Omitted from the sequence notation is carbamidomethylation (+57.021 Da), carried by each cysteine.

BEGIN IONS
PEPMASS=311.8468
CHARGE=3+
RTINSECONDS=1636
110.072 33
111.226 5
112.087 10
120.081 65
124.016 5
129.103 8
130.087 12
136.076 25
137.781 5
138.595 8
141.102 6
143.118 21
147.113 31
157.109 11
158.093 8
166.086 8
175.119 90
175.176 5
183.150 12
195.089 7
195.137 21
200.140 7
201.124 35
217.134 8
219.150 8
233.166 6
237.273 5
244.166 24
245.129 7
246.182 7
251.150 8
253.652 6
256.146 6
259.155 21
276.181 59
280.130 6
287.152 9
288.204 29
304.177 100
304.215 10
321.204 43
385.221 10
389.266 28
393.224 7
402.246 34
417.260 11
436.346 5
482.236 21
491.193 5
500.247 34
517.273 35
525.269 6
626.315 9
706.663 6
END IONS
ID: RFIDNLR (very strong)
PTMs: none | Chemical formula: C41H68N14O11 | Theoretical neutral mass: 932.5192 Da | Error: -0.7 ppm | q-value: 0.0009 | Species: Homo sapiens | Observed mass: 932.519 Da
Marked peaks: 175.12: y1 | 288.20: y2 | 402.25: y3 | 517.27: y4 | 304.18: b2 | 417.26: b3 | 157.11: y1-H2O | 158.09: y1-NH3 | 385.22: y3-NH3 | 500.25: y4-NH3 | 287.15: b2-NH3 | 276.18: a2 | 389.27: a3 | 112.09: imm R-NH3 | 120.08: imm F

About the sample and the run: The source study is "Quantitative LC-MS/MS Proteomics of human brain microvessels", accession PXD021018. Organism(s): Homo sapiens. Proteins were subjected to digestion with trypsin. Spectra from Q Exactive HF, fragmentation method HCD.